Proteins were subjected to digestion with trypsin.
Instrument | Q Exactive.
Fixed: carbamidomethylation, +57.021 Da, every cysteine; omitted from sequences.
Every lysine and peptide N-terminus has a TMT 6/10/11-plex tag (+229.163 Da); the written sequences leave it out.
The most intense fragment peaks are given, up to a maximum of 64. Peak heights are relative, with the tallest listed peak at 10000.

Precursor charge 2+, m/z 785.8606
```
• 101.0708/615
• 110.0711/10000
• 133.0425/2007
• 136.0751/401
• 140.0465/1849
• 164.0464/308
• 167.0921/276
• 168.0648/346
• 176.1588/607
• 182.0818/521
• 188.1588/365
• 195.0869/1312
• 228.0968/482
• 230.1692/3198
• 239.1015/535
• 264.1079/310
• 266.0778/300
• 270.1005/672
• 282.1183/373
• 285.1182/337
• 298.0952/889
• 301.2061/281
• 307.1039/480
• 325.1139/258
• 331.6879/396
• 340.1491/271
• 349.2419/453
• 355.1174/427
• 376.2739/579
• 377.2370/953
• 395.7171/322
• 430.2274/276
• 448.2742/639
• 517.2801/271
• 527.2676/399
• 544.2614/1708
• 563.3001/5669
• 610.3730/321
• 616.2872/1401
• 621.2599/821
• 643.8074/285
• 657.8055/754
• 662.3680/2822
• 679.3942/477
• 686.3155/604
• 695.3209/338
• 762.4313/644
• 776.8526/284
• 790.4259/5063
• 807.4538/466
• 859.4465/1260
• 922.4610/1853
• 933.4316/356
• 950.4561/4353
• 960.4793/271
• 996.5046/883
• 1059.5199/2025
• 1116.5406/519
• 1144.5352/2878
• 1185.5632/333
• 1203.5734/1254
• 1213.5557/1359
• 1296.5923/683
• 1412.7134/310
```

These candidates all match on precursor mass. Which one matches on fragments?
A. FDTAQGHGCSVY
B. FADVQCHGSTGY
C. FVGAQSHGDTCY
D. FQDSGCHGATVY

B: FADVQCHGSTGY. In terms of matched b and y ions, the counts are 3 for A, 14 for B, 3 for C and 3 for D.

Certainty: very high
Annotated peaks:
- imm. H, 110.0711
- b3, 563.3001
- b5, 790.4259
- b6, 950.4561
- intact tag, 230.1692
- b8, 1144.5352
- b4, 662.3680
- imm. C(cam), 133.0425
- a6, 922.4610
- b7++, 544.2614
- b9++, 616.2872
- b9-H2O, 1213.5557
- internal-HG, 195.0869
- b1, 377.2370
- internal-CH, 298.0952
- y6, 621.2599
- b10-H2O++, 657.8055
- internal-CH-CO, 270.1005
- a5, 762.4313
- b2, 448.2742
- imm. Q, 101.0708
- b11-H2O++, 686.3155
- y2, 239.1015
- y1, 182.0818
- a8, 1116.5406
- a1, 349.2419
- internal-CHG, 355.1174
- imm. Y, 136.0751
- internal-HGS, 282.1183
- b6-NH3, 933.4316
- b11++, 695.3209
- internal-HGS-H2O, 264.1079
- precursor-H2O++, 776.8526
- internal-HG-CO, 167.0921
- y3, 340.1491